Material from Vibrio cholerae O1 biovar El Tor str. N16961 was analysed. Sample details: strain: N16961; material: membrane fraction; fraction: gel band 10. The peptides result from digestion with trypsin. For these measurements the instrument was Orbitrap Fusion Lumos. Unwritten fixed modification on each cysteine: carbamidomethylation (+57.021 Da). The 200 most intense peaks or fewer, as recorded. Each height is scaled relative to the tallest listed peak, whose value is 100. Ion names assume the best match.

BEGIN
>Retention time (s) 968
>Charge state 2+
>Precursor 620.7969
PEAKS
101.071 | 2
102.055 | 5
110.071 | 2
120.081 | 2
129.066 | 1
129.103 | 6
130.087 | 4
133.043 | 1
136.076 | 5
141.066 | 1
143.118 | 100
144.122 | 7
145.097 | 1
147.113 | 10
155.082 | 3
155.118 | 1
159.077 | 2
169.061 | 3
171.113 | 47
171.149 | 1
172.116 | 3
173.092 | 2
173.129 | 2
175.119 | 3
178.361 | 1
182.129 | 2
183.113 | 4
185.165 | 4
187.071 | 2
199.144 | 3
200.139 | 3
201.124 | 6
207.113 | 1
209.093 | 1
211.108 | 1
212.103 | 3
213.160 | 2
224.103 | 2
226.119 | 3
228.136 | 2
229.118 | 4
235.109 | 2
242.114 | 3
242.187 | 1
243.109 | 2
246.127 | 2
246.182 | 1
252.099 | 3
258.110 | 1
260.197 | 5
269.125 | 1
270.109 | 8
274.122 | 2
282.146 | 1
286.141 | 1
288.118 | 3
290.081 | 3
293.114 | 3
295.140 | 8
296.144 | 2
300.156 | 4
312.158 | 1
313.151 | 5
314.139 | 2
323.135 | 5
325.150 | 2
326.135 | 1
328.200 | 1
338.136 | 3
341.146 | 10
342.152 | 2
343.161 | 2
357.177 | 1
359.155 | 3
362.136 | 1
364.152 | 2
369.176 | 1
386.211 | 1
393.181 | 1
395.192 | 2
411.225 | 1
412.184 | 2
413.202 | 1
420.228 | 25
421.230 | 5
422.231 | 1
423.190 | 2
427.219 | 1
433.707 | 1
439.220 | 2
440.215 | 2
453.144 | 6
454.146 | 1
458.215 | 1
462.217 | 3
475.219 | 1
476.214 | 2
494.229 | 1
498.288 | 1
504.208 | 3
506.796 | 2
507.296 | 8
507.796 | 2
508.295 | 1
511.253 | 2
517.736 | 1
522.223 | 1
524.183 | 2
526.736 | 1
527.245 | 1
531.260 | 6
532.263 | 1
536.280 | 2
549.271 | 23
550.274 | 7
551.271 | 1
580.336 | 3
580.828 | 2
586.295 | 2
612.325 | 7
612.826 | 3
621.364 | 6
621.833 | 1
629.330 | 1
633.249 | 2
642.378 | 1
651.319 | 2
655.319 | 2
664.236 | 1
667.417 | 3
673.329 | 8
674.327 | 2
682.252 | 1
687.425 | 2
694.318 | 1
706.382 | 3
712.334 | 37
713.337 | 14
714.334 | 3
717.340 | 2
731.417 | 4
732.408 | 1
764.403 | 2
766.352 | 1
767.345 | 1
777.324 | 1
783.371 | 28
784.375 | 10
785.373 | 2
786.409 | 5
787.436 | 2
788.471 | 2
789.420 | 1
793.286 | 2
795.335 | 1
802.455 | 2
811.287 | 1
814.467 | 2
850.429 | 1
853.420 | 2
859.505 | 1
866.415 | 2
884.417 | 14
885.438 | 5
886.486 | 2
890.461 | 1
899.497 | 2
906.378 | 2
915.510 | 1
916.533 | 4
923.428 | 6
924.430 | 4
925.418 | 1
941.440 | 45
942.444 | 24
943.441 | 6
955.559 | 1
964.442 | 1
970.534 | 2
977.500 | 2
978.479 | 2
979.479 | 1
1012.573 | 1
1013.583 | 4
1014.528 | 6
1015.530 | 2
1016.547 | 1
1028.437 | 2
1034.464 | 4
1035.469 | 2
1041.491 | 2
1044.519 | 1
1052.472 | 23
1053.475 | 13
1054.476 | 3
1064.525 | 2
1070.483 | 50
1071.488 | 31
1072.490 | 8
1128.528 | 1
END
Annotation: 102.055 (E immonium); 129.103 (y(1)-H2O); 130.087 (y(1)-NH3); 133.043 (C(cam) immonium); 136.076 (Y immonium); 141.066 (int(GT-H2O)); 143.118 (a(2)); 144.122 (a(2) isotope); 145.097 (int(TA-CO)); 147.113 (y(1)); 155.082 (int(TA-H2O)); 159.077 (int(GT)); 169.061 (int(EG-H2O)); 171.113 (b(2)); 172.116 (b(2) isotope); 173.092 (int(TA)); 187.071 (int(EG)); 201.124 (int(VE-CO)); 207.113 (int(AY-CO)); 211.108 (int(VE-H2O)); 229.118 (int(VE)); 235.109 (int(AY)); 242.187 (y(2)-H2O); 246.127 (int(CL-CO)); 260.197 (y(2)); 270.109 (int(EGT-H2O)); 274.122 (int(CL)); 282.146 (b(3)-H2O); 286.141 (int(VEG)); 288.118 (int(EGT)); 290.081 (int(EC)); 293.114 (int(YE)); 300.156 (b(3)); 357.177 (b(4)); 359.155 (int(EGTA)); 364.152 (int(AYE)); 420.228 (y(3)); 421.230 (y(3) isotope); 422.231 (y(3) 2nd isotope); 433.707 (y(7)-H2O++); 440.215 (b(5)-H2O); 453.144 (int(YEC)); 454.146 (int(YEC) isotope); 462.217 (y(8)-H2O++); 511.253 (b(6)-H2O); 524.183 (int(AYEC)); 526.736 (y(9)-H2O++); 531.260 (y(4)-H2O); 532.263 (y(4)-H2O isotope); 549.271 (y(4)); 550.274 (y(4) isotope); 694.318 (y(5)-H2O); 712.334 (y(5)); 713.337 (y(5) isotope); 714.334 (y(5) 2nd isotope); 783.371 (y(6)); 784.375 (y(6) isotope); 785.373 (y(6) 2nd isotope); 866.415 (y(7)-H2O); 884.417 (y(7)); 923.428 (y(8)-H2O); 924.430 (y(8)-H2O isotope); 941.440 (y(8)); 942.444 (y(8) isotope); 943.441 (y(8) 2nd isotope); 1052.472 (y(9)-H2O); 1053.475 (y(9)-H2O isotope); 1054.476 (y(9)-H2O 2nd isotope); 1070.483 (y(9)); 1071.488 (y(9) isotope); 1072.490 (y(9) 2nd isotope)
Peptide call: AVEGTAYECLK (0.99)
PTMs: only the fixed ones; Mass error: -1.0 ppm; Protein's organism: Vibrio cholerae